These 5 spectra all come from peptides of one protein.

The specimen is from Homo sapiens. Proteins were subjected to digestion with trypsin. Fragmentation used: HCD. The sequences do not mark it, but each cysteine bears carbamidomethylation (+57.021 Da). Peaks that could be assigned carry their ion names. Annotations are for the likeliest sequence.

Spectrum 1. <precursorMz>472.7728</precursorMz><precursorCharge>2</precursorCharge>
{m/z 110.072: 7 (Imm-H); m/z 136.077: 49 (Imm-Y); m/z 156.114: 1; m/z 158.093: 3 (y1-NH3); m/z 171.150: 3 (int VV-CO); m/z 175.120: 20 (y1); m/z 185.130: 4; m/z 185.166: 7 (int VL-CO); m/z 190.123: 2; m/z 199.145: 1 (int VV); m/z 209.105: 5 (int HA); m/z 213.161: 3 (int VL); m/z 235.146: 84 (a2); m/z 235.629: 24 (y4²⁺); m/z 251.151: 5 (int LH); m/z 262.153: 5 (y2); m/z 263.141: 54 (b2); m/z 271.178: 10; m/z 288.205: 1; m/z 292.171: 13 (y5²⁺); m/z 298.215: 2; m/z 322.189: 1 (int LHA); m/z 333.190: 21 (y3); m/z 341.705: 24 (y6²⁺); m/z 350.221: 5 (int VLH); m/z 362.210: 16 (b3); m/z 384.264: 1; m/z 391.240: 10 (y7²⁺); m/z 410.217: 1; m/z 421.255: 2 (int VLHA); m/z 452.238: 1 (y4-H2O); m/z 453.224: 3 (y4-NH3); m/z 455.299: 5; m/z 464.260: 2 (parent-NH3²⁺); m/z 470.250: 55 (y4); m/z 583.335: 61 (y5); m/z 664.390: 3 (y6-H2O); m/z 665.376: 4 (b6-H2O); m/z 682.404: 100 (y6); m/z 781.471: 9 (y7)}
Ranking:
1. YVVLHASR: 99%

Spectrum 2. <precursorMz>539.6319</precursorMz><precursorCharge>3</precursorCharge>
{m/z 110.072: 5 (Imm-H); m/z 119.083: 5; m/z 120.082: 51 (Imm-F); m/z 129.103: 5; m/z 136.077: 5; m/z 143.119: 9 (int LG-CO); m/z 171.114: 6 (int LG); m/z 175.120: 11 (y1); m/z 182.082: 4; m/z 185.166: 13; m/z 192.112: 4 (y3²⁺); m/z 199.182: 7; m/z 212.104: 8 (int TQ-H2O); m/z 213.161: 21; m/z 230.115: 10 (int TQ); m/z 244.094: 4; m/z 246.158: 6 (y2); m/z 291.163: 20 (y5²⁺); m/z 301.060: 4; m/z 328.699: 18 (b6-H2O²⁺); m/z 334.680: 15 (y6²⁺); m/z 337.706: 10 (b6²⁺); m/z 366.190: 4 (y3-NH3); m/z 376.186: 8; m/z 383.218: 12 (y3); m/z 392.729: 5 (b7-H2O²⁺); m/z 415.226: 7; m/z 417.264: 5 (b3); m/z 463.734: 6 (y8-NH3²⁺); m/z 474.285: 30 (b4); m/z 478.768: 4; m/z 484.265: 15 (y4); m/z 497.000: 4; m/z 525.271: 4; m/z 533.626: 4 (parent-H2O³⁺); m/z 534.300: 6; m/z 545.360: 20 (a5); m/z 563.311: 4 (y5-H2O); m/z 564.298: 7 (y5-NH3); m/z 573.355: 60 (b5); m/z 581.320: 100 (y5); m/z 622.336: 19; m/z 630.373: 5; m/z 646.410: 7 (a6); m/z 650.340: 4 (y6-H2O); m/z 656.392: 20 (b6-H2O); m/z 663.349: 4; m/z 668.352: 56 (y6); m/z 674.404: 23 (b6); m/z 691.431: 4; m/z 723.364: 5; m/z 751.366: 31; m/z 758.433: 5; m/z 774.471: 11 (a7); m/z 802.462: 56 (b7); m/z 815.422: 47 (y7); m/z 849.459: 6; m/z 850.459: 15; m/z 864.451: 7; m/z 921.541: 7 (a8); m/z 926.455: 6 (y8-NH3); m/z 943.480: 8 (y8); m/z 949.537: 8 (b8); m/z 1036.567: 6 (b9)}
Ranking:
1. RFLGVTQFSPTHAR: 99%

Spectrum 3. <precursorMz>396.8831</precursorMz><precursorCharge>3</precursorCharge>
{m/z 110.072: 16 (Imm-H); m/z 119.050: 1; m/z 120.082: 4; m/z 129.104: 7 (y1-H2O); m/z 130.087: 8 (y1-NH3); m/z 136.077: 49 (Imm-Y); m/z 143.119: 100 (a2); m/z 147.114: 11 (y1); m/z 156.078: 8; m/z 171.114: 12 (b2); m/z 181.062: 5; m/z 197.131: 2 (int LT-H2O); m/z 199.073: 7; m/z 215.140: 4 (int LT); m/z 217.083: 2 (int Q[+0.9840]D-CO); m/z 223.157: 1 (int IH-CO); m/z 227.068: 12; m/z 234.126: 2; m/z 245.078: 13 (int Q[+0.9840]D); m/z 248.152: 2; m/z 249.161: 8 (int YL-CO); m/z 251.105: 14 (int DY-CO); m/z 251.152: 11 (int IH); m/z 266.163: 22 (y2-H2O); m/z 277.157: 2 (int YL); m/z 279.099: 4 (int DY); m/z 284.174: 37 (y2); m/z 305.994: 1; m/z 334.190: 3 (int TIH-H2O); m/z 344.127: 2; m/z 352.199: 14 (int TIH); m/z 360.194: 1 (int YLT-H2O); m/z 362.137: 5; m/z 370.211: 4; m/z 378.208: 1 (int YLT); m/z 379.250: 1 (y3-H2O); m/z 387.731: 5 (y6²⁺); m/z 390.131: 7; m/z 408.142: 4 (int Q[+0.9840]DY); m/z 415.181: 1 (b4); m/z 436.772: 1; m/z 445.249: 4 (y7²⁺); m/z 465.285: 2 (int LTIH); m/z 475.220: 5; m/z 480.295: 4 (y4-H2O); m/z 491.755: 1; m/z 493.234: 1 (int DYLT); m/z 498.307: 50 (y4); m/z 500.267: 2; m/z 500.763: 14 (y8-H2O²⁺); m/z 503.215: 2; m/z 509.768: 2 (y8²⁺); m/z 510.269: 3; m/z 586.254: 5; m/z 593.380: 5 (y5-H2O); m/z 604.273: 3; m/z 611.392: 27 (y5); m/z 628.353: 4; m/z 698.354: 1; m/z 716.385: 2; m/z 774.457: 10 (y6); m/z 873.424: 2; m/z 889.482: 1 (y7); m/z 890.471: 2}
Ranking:
1. GLQ[+0.9840]DYLTIHK: 99%

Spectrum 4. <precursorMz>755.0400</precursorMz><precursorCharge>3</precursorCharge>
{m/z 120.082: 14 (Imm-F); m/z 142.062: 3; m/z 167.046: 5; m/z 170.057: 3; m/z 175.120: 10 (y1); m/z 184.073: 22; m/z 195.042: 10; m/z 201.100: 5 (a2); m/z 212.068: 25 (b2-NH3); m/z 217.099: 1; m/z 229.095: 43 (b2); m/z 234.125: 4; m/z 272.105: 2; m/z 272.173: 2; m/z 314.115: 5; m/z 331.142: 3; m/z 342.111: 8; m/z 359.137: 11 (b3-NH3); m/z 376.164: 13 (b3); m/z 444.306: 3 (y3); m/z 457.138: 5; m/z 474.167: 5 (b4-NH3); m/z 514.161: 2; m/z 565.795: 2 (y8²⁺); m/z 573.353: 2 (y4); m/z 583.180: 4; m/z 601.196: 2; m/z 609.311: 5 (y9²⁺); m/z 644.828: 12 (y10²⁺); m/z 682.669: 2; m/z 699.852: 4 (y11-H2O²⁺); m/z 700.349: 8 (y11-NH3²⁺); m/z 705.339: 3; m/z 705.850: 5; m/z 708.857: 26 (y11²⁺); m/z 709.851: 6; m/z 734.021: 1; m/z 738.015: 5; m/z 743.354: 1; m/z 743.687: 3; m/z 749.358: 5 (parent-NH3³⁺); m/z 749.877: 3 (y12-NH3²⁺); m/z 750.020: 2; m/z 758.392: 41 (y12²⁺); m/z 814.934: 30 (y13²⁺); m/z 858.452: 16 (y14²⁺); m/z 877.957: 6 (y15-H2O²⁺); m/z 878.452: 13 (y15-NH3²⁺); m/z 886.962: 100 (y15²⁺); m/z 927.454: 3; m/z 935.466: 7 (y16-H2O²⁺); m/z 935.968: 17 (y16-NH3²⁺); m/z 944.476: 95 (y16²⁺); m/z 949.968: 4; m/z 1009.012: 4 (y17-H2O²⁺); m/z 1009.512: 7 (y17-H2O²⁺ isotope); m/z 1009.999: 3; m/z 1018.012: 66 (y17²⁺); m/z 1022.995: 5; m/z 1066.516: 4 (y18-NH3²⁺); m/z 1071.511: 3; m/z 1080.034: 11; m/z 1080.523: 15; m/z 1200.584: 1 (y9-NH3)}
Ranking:
1. NNFN[+0.9840]GSLVQASYQHEELRR: 99%

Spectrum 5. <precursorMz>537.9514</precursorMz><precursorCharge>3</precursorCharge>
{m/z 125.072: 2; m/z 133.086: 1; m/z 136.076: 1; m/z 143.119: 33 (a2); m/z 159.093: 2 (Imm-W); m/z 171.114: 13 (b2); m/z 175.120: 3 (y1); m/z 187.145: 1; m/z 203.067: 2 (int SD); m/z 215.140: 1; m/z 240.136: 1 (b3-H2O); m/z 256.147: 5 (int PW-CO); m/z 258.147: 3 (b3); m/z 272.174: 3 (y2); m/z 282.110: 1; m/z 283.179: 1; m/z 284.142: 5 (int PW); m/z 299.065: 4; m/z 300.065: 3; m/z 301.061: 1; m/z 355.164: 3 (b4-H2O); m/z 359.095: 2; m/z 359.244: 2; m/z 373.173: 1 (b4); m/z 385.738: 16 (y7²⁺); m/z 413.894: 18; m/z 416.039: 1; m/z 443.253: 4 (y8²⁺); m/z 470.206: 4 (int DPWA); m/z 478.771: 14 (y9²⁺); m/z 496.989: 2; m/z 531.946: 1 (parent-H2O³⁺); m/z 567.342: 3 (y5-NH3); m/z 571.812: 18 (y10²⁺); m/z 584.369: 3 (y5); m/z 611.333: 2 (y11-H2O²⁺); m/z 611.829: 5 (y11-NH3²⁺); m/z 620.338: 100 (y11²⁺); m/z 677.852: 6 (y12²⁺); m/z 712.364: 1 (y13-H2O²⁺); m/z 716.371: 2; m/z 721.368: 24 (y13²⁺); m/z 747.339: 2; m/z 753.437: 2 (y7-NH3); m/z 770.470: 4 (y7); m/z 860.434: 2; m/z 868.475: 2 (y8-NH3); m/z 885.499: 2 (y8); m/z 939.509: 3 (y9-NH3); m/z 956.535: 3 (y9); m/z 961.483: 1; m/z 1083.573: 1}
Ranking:
1. GLSDPWADSVGVRPR: 99%

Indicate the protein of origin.
Thyrotropin-releasing hormone-degrading ectoenzyme (TRHDE, Q9UKU6).

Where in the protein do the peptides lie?
GLSDPWADSVGVRPR (59-73), YVVLHASR (224-231), RFLGVTQFSPTHAR (305-318), GLQDYLTIHK (594-603), NNFNGSLVQASYQHEELRR (842-860).

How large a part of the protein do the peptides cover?
Out of 1069 residues, 66; that is 6%.